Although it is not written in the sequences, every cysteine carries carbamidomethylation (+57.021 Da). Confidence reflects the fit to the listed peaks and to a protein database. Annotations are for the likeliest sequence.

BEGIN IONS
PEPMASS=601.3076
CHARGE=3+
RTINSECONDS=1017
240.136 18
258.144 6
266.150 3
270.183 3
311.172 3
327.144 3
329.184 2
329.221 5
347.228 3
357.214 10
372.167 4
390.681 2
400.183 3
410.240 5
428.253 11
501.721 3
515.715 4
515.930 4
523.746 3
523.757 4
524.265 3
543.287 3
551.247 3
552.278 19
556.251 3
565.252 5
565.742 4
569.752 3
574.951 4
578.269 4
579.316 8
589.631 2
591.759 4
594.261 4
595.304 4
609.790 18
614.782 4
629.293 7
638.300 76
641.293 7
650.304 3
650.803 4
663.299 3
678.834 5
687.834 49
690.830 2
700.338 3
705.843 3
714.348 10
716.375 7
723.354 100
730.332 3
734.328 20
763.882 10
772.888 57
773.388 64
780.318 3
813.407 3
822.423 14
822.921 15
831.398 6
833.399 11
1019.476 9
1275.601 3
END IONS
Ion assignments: y3 +TVK 347.228, y5 +TM 579.316, y6 +H 716.375, y7 +D 831.398, y10²⁺ +GSK 552.278, y11²⁺ +N[Deamidated] 609.790, y12 +G 1275.601, y12²⁺ 638.300, y13²⁺ +V 687.834, y14²⁺ +A 723.354, y15²⁺ +V 772.888, y16²⁺ +V 822.423, b3 +GTV 258.144, b4 +V 357.214, b5 +A 428.253, y3-H2O 329.221, y12-H2O²⁺ 629.293, y13-H2O²⁺ 678.834, y14-H2O²⁺ 714.348, y15-H2O²⁺ 763.882, b3-H2O 240.136, b5-H2O 410.240, precursor-H2O³⁺ 595.304, VVA internal 270.183, y15²⁺+i 773.388, y16²⁺+i 822.921
Proposed sequence: GTVVAVGN[Deamidated]GSKDHTMTVK
Confidence: high
Alternative assignments: -
Modifications: deamidation on N8 | Share of listed intensity explained: 77% | Cleavages seen: 11 of 17 | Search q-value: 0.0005 | Observed mass: 1800.901 Da

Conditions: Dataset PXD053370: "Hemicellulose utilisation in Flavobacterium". Sample organism: Flavobacterium sp. F52. Recorded for this sample: strain: DSM2064 (UW101); material: whole cells; medium: minimal A medium with xyloglucan. The sample was digested using trypsin. Acquired on Orbitrap Fusion.